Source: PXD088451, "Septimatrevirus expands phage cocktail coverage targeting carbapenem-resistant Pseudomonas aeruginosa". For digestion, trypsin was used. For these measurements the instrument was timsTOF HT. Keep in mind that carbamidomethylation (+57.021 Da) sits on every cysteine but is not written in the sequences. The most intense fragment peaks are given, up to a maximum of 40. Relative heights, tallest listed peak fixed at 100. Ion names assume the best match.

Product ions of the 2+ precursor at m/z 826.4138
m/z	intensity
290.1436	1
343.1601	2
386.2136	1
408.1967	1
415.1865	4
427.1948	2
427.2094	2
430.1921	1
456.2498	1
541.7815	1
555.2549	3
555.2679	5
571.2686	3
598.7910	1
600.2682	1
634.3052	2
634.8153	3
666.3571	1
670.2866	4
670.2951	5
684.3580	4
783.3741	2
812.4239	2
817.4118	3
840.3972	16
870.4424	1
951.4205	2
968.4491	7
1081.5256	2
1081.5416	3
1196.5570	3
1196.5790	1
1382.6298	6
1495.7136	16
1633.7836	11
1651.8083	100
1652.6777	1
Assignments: y2 at 290.1436 | y3 at 427.2094 | y4 at 555.2679 | y5 at 670.2866 | y6 at 783.3741 | y7 at 840.3972 | y8 at 968.4491 | y9 at 1081.5416 | y10 at 1196.5570 | y10 2+ at 598.7910 | y11 2+ at 634.3052 | y12 at 1382.6298 | y13 at 1495.7136 | b5 at 456.2498 | b6 at 571.2686 | b7 at 684.3580 | b8 at 812.4239 | y8-NH3 at 951.4205 | b7-H2O at 666.3571 | precursor-H2O 2+ at 817.4118 | precursor at 1651.8083
Ranked matches:
- GVIDADLQGLDQHDR (99%)
Modifications: none
Molecular formula: C68H110N22O26
Calculated monoisotopic mass: 1650.7962 Da
Cleavages seen: 12 of 14
Observed mass: 1650.813 Da
Order not shown by the fragments: G1-V2, D14-R15